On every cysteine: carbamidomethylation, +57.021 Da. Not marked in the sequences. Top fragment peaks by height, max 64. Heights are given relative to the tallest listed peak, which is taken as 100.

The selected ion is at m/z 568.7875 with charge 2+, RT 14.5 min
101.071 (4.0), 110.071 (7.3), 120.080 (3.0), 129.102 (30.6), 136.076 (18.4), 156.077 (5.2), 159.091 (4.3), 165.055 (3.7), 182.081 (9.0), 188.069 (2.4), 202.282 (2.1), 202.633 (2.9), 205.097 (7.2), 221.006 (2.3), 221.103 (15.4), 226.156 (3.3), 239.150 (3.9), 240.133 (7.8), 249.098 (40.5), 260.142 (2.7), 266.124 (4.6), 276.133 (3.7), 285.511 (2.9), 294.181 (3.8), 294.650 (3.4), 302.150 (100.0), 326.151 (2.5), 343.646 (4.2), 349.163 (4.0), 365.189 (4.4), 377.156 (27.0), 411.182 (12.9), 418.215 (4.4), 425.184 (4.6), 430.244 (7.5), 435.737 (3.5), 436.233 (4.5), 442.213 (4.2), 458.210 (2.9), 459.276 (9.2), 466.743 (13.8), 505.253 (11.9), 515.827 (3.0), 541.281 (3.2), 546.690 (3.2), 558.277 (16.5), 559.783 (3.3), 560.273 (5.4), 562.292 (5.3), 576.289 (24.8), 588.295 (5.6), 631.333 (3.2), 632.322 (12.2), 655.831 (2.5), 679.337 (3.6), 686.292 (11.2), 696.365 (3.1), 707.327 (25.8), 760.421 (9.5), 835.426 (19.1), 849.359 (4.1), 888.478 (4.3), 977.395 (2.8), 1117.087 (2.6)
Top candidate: [-17.0265]-QHQKAMKPW [0.99]
PTMs: cyclisation to pyroglutamate on the N-terminus; Bond coverage: 7 of 8; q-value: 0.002; From protein: Alpha-S2-casein (CSN1S2, P02663); Residues: 200-208; Protein's organism: Bos taurus; Residues whose order the peaks leave open: Q1-H2
What each peak is: 302.150 -> y2; 249.098 -> b2; 377.156 -> b3; 707.327 -> b6; 576.289 -> b5; 835.426 -> b7; 558.277 -> b5-H2O; 221.103 -> a2; 466.743 -> b8++; 632.322 -> y5; 505.253 -> b4; 760.421 -> y6; 459.276 -> int KAMK; 430.244 -> y3; 110.071 -> immonium H; 205.097 -> y1; 560.273 -> prec-NH3++; 266.124 -> int HQ; 436.233 -> y7-NH3++; 418.215 -> b7++; 159.091 -> immonium W; 888.478 -> y7; 101.071 -> immonium Q; 349.163 -> a3; 679.337 -> a6; 226.156 -> int KP; 559.783 -> prec-H2O++; 260.142 -> int MK

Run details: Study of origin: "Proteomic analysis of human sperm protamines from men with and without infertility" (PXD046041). The material is from Homo sapiens. The sample: material: sperm; extract: acid-extracted protamines, gel bands of protamine 1 and 2. Protease used: chymotrypsin. The mass spectrometer used for acquisition was Orbitrap Fusion Lumos.